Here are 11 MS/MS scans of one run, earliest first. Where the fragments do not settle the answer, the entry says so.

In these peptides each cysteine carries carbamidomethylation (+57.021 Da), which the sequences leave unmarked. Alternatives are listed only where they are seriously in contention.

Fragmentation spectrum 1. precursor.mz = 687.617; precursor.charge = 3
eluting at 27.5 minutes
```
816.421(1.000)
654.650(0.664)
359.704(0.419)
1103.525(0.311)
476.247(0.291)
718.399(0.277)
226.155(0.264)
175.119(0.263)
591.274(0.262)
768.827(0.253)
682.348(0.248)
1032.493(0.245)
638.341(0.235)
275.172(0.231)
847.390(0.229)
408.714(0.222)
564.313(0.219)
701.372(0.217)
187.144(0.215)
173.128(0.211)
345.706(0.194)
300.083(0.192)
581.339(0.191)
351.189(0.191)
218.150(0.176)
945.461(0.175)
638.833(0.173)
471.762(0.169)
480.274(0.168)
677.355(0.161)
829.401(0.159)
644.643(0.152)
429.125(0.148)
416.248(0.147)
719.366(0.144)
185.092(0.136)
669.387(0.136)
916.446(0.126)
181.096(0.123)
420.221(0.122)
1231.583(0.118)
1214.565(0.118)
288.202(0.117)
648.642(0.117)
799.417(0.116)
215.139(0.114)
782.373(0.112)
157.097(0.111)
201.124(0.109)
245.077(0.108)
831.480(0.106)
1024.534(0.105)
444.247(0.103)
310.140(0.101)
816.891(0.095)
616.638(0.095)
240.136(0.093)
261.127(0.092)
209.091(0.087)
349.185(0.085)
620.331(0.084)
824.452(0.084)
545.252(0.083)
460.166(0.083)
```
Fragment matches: 175.119 (y1 +R), 476.247 (y4 +ETA), 591.274 (y5 +D), 719.366 (y6 +K), 816.421 (y7 +P), 408.714 (y7++), 945.461 (y8 +E), 768.827 (y13-H3PO4++), 209.091 (b2-H2O), 310.140 (b3-H2O)
ID: EPTVYS(ph)DDEEPKDETAR
Match confidence: 0.85
Chemical formula: C82H126N21O39P
From protein: Membrane-associated progesterone receptor component 1 (Pgrmc1, O55022)
Organism: Mus musculus

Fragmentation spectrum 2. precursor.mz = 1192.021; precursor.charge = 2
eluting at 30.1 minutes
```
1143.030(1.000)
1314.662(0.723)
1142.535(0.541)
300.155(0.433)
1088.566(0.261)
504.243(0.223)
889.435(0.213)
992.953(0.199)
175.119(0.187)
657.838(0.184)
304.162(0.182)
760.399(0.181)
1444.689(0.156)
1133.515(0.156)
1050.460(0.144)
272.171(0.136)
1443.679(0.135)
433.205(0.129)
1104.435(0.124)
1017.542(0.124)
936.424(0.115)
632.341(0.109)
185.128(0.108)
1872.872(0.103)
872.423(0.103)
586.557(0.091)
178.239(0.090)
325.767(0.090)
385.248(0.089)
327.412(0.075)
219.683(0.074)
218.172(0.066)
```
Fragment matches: 175.119 (y1 +R), 304.162 (y2 +E), 433.205 (y3 +E), 504.243 (y4 +A), 632.341 (y5 +K), 760.399 (y6 +Q), 889.435 (y7 +E), 1017.542 (y8 +K), 1088.566 (y9 +A), 1314.662 (y11 +PE), 657.838 (y11++), 185.128 (b2 +AL), 300.155 (b3 +D), 872.423 (y7-NH3), 936.424 (y16-H3PO4++), 992.953 (y17-H3PO4++), 1050.460 (y18-H3PO4++), 1142.535 (parent-H3PO4++), 1143.030 (parent-H3PO4++ isotope)
ID: ALDIDS(ph)DEEPEAKEQKAEER via the M+1 peak
Match confidence: 0.99
Chemical formula: C94H153N26O44P
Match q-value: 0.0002
From protein: Rho guanine nucleotide exchange factor 26 (Arhgef26, D3YYY8)
Organism: Mus musculus

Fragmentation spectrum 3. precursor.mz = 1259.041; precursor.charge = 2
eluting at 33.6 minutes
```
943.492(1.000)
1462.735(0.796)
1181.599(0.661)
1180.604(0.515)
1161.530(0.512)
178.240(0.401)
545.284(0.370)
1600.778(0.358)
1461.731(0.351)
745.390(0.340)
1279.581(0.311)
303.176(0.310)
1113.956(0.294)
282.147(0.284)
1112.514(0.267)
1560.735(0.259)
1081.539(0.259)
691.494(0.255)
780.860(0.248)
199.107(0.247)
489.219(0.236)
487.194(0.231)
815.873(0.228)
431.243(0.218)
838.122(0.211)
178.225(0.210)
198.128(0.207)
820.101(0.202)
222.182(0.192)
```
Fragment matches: 303.176 (y3 +GAR), 545.284 (y5 +NQ), 745.390 (y7 +SL), 943.492 (y9 +PT), 1180.604 (y12-H3PO4), 1461.731 (y15-H3PO4), 1181.599 (y12-H3PO4 isotope), 1462.735 (y15-H3PO4 isotope)
ID: AAPTTSSSSS(ph)PPSPAS(ph)PTSLNQGAR via the M+1 peak
Match confidence: 0.35
Alternatives: AAPTTS(ph)SSSSPPSPAS(ph)PTSLNQGAR via the M+1 peak, 0.10; AAPTTSS(ph)SSSPPSPAS(ph)PTSLNQGAR via the M+1 peak, 0.10; AAPTTSSS(ph)SSPPSPAS(ph)PTSLNQGAR via the M+1 peak, 0.10
Same sequence; the site is what is uncertain.

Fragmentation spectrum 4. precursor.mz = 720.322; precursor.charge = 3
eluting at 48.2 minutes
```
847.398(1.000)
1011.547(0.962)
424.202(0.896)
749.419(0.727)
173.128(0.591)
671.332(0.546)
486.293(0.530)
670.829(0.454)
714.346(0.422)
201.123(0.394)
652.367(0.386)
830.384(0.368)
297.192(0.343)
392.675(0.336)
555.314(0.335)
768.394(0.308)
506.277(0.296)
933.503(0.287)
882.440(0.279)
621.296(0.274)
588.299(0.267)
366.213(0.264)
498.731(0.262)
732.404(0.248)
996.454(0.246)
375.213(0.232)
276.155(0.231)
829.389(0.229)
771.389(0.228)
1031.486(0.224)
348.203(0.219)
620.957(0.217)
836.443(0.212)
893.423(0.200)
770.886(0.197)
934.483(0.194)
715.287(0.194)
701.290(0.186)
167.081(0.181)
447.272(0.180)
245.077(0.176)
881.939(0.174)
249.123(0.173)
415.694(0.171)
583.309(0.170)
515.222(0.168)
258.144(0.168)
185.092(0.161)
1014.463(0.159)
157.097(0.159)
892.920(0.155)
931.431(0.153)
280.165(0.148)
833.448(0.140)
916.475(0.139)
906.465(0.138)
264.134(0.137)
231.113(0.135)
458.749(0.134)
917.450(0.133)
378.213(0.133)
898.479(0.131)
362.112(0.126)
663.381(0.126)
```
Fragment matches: 276.155 (y2 +EK), 486.293 (y4 +PI), 847.398 (y7 +PPS(ph)), 424.202 (y7++), 1031.486 (y9 +PS), 201.123 (b2 +LS), 258.144 (y2-H2O), 555.314 (y5-H3PO4), 652.367 (y6-H3PO4), 749.419 (y7-H3PO4), 829.389 (y7-H2O), 375.213 (y7-H3PO4++), 933.503 (y9-H3PO4), 1014.463 (y9-NH3), 280.165 (b3-H2O), 663.381 (b7-H3PO4), 830.384 (b8-H3PO4), 415.694 (b8-H3PO4++), 893.423 (b17-H3PO4++), 173.128 (a2), 157.097 (internal SP-CO), 167.081 (internal SP-H2O), 185.092 (internal SP), 297.192 (internal PAK), 362.112 (internal PPS(ph)), 701.290 (internal PPS(ph)PIE)
ID: LSPAKS(ph)PS(ph)LSPSPPS(ph)PIEK
Match confidence: 0.60
Alternatives: LSPAKS(ph)PSLS(ph)PSPPS(ph)PIEK, 0.20; LS(ph)PAKSPS(ph)LSPSPPS(ph)PIEK, 0.05
Same sequence; the site is what is uncertain.
From protein: Microtubule-associated protein 1B (Map1b, P14873)
Organism: Mus musculus

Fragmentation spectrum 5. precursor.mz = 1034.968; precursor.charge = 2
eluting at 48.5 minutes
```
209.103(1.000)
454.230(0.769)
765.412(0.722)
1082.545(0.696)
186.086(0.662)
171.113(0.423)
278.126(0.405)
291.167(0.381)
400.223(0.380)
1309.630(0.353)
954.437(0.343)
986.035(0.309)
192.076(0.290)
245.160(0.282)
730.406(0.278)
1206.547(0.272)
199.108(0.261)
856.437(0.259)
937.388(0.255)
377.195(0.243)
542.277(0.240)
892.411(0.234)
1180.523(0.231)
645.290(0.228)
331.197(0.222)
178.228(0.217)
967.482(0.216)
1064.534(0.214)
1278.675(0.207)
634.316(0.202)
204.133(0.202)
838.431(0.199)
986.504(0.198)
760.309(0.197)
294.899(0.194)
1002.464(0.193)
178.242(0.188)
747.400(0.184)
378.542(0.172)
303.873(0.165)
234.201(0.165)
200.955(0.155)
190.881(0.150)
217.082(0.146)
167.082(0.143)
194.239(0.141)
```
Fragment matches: 204.133 (y2 +GK), 291.167 (y3 +S), 454.230 (y4 +Y), 765.412 (y7 +PTI), 1309.630 (y12), 209.103 (b2 +AH), 760.309 (b7), 747.400 (y7-H2O), 278.126 (b3-H3PO4), 377.195 (b4-H3PO4), 892.411 (b9-H3PO4), 1206.547 (b12-H3PO4)
ID: AHS(ph)VN(deam)GITEEANPTIYSGK
Match confidence: 0.90
Chemical formula: C85H134N23O35P
From protein: Cold shock domain-containing protein E1 (Csde1, Q91W50)
Organism: Mus musculus

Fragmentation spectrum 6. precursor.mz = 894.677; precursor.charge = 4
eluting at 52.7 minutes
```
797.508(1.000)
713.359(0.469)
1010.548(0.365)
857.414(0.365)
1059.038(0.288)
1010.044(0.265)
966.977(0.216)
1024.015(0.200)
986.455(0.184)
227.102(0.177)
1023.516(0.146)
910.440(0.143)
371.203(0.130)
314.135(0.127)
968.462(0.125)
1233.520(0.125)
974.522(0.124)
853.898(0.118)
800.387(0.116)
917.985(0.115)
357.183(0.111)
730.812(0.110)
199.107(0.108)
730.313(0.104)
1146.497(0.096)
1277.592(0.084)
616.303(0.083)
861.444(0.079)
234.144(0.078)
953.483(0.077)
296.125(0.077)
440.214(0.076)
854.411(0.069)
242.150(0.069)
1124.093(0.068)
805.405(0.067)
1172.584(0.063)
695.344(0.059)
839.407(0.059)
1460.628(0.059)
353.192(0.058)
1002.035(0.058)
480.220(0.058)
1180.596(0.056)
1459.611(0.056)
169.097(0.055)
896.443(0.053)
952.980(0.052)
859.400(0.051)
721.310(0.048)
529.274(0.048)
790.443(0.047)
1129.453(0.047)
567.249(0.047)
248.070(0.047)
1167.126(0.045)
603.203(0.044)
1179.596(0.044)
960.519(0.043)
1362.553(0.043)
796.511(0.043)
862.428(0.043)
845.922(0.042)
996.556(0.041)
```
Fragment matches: 234.144 (y2 +SK), 371.203 (y3 +H), 529.274 (y5 +SA), 616.303 (y6 +S), 713.359 (y7 +P), 357.183 (y7++), 800.387 (y8 +S), 857.414 (y9 +G), 986.455 (y10 +E), 1146.497 (y11 +C), 1233.520 (y12 +S), 1362.553 (y13 +E), 1459.611 (y14 +P), 730.313 (y14++), 242.150 (b2 +LQ), 1277.592 (b11), 853.898 (b15++), 910.440 (b16++ +I), 966.977 (b17++ +I), 1023.516 (b18++ +L), 1059.038 (b19++ +A), 353.192 (y3-H2O), 695.344 (y7-H2O), 839.407 (y9-H2O), 1129.453 (y11-NH3), 721.310 (y14-H2O++), 440.214 (b4-H3PO4), 859.400 (b7-NH3), 1179.596 (b11-H3PO4), 861.444 (b16-H3PO4++), 917.985 (b17-H3PO4++), 974.522 (b18-H3PO4++), 1010.044 (b19-H3PO4++), 169.097 (internal AP), 199.107 (internal PE-CO), 227.102 (internal PE), 248.070 (internal SC), 296.125 (internal PES-H2O), 314.135 (internal PES), 480.220 (internal PSSAH), 567.249 (internal PSSAHS), 730.812 (y14++ isotope), 1010.548 (b19-H3PO4++ isotope), 1024.015 (b18++ isotope), 1180.596 (b11-H3PO4 isotope)
ID: LQES(ph)PKLSQAN(deam)GTRDIILAPESCEGSPSSAHSK
Match confidence: 0.85
Chemical formula: C145H240N43O58PS

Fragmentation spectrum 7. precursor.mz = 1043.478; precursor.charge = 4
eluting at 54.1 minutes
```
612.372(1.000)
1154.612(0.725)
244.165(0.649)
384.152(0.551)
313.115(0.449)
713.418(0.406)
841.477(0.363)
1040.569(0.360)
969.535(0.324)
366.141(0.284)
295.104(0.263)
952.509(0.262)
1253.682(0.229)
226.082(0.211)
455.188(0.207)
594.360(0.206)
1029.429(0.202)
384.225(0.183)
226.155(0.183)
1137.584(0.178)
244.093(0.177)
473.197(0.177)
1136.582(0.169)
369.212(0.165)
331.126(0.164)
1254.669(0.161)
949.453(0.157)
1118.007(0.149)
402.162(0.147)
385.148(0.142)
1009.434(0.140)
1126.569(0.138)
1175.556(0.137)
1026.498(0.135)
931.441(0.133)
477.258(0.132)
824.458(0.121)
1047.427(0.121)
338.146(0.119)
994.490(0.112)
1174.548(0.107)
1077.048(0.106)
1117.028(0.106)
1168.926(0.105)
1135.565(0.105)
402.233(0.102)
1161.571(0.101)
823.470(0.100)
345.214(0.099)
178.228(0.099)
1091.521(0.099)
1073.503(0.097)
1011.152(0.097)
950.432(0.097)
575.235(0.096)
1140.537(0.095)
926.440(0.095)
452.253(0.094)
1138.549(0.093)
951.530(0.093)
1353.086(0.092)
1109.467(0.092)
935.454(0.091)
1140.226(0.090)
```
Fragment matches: 244.165 (y2 +PK), 345.214 (y3 +T), 402.233 (y4 +G), 612.372 (y6 +PL), 713.418 (y7 +T), 841.477 (y8 +Q), 969.535 (y9 +Q), 1040.569 (y10 +A), 1154.612 (y11 +N), 1253.682 (y12 +V), 244.093 (b2 +EN), 331.126 (b3 +S), 402.162 (b4 +A), 473.197 (b5 +A), 1047.427 (b10), 226.155 (y2-H2O), 384.225 (y4-H2O), 594.360 (y6-H2O), 823.470 (y8-H2O), 824.458 (y8-NH3), 951.530 (y9-H2O), 952.509 (y9-NH3), 1137.584 (y11-NH3), 226.082 (b2-H2O), 313.115 (b3-H2O), 384.152 (b4-H2O), 455.188 (b5-H2O), 949.453 (b10-H3PO4), 1174.548 (b12-H3PO4), 369.212 (internal TPLG), 575.235 (internal PS(ph)PGR), 1175.556 (b12-H3PO4 isotope)
ID: ENSAAPS(ph)PGRPQSAS(ph)PAKEEQKS(ph)ETLVNAQQTPLGTPK
Match confidence: 0.20
Alternatives: ENSAAPS(ph)PGRPQS(ph)AS(ph)PAKEEQKSETLVNAQQTPLGTPK, 0.20; ENSAAPS(ph)PGRPQSAS(ph)PAKEEQKSET(ph)LVNAQQTPLGTPK, 0.10; ENSAAPS(ph)PGRPQS(ph)ASPAKEEQKS(ph)ETLVNAQQTPLGTPK, 0.05
Same sequence; the site is what is uncertain.

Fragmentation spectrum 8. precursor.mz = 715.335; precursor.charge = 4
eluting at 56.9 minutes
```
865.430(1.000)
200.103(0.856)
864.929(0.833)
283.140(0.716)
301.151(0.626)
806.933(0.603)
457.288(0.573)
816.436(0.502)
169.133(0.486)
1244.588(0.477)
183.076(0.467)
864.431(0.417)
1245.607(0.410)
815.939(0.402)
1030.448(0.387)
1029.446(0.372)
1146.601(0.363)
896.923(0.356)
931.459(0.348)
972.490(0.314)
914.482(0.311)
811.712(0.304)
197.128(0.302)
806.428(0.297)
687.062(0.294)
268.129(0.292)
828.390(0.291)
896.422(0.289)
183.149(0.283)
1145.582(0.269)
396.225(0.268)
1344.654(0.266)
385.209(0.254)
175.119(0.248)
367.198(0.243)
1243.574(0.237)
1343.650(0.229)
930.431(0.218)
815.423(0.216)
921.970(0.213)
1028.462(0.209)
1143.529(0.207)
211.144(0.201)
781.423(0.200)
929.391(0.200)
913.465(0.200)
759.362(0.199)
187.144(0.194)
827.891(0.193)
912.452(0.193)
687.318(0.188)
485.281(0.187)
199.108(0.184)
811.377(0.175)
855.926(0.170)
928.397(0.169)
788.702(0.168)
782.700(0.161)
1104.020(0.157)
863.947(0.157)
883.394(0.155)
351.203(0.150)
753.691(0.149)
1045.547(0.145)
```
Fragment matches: 912.452 (y7), 827.891 (y13++), 896.422 (y14++ +H), 1104.020 (y18++), 211.144 (b2 +LP), 753.691 (b20+++), 183.149 (a2), 828.390 (y13++ isotope), 896.923 (y14++ isotope)
ID: LPVS(ph)SSTSNLHVDREQDVITCYEK via the M+1 peak
Match confidence: 0.15
Alternatives: LPVSSS(ph)TSNLHVDREQDVITCYEK via the M+1 peak, 0.10; LPVSS(ph)STSNLHVDREQDVITCYEK via the M+1 peak, 0.10
Same sequence; the site is what is uncertain.

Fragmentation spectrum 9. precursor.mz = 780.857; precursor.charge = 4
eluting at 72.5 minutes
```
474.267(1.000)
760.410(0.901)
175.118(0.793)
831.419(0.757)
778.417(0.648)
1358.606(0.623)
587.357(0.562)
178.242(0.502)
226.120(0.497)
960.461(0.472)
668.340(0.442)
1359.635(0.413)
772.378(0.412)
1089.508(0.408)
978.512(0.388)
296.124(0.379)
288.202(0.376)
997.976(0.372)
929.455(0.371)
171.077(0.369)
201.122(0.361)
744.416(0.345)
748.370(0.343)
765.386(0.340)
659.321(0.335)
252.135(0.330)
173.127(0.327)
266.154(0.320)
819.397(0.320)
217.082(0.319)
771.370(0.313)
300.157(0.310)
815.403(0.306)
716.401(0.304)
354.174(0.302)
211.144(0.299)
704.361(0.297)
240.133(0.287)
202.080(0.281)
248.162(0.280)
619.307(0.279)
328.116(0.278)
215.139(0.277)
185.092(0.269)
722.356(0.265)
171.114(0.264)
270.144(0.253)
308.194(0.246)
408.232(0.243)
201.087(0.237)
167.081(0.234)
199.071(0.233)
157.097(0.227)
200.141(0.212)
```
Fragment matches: 175.118 (y1 +R), 288.202 (y2 +L), 474.267 (y4 +GE), 587.357 (y5 +L), 716.401 (y6 +E), 831.419 (y7 +D), 960.461 (y8 +E), 1089.508 (y9 +E), 171.114 (b2 +AV), 778.417 (b7), 1358.606 (y12-H2O), 266.154 (b5-H2O++), 760.410 (b7-H2O), 300.157 (internal ELG)
ID: AVQHLQTIS(ph)N(deam)LSENQASEEEDELGELR
Match confidence: 0.20
Alternatives: AVQHLQTIS(ph)NLSEN(deam)QASEEEDELGELR, 0.20; AVQHLQTISNLSENQAS(ph)EEEDELGELR via the M+1 peak, 0.15; AVQHLQTIS(ph)NLSENQASEEEDELGELR via the M+1 peak, 0.10

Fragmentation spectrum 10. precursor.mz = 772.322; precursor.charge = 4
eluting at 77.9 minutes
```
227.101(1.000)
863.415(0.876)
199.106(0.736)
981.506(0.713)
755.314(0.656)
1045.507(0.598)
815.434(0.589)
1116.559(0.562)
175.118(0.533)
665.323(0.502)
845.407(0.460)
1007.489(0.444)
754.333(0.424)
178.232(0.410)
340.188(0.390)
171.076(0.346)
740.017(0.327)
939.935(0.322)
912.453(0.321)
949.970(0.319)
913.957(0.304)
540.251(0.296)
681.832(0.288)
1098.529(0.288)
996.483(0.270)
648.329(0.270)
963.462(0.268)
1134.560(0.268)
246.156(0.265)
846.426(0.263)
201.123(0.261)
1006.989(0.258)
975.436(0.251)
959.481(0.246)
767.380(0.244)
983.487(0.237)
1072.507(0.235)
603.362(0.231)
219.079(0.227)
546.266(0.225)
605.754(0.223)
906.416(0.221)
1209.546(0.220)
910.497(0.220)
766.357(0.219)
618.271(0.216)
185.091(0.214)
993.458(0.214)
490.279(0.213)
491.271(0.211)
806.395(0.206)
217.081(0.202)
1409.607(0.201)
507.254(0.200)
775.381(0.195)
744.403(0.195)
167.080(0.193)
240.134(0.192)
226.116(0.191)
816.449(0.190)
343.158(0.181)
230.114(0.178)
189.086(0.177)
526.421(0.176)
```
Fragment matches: 175.118 (y1 +R), 246.156 (y2 +A), 490.279 (y4 +LM), 603.362 (y5 +L), 815.434 (y7 +PD), 540.251 (y9++ +PS(ph)), 906.416 (b9), 993.458 (b10 +S), 1409.607 (b14), 981.506 (y9-H3PO4), 491.271 (y9-H3PO4++), 975.436 (b10-H2O), 219.079 (a2)
ID: DMPHPLAGSSSEEAVGGDST(ph)PS(ph)PDLLMAR via the M+2 peak
Match confidence: 0.50
Alternatives: DMPHPLAGSSSEEAVGGDS(ph)TPS(ph)PDLLMAR via the M+2 peak, 0.20; DMPHPLAGSSS(ph)EEAVGGDSTPS(ph)PDLLMAR via the M+2 peak, 0.10; DMPHPLAGSS(ph)SEEAVGGDSTPS(ph)PDLLMAR via the M+2 peak, 0.05
Same sequence; the site is what is uncertain.
From protein: Sorting nexin-30 (Snx30, Q8CE50)
Organism: Mus musculus

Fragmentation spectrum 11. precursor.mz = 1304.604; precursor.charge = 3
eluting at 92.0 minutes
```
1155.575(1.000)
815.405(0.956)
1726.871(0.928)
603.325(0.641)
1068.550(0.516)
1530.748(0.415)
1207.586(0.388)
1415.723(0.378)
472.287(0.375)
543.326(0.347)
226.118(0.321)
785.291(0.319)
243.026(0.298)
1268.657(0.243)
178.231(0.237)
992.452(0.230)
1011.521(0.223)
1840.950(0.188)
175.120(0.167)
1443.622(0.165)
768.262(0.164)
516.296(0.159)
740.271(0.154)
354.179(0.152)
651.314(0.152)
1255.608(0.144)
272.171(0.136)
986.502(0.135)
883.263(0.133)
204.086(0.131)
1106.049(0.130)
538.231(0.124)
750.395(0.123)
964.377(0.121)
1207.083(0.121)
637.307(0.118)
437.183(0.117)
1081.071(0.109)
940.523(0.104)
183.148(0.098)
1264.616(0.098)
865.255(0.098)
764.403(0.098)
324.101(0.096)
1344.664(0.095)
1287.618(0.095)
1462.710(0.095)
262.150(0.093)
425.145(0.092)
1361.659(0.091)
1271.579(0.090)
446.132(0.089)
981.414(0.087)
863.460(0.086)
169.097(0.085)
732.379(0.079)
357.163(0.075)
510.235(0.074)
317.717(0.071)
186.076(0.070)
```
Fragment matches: 175.120 (y1 +R), 262.150 (y2 +S), 472.287 (y4 +PL), 543.326 (y5 +A), 272.171 (y5++), 992.452 (y9), 637.307 (b5), 750.395 (b6 +L), 863.460 (b7 +L), 732.379 (b6-H2O)
ID: VLTCYLLPQQPLPSLEDAGQQSS(ph)PSESCSDAPLSR via the M+1 peak
Match confidence: 0.35
Alternatives: VLTCYLLPQQPLPSLEDAGQQS(ph)SPSESCSDAPLSR via the M+1 peak, 0.15; VLTCYLLPQQPLPSLEDAGQQSSPS(ph)ESCSDAPLSR via the M+1 peak, 0.05
Same sequence; the site is what is uncertain.

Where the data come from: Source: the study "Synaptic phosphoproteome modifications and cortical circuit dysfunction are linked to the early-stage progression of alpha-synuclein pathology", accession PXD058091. Sampled organism(s): Mus musculus. Conditions of this sample: strain: C57; material: sensorimotor cortex homogenate; treatment: alpha-synuclein preformed fibrils; time: 3 months post-injection; extract: phosphopeptide enrichment (PolyMAC). The peptides result from digestion with trypsin. Instrument: Orbitrap Fusion Lumos; fragmentation: HCD.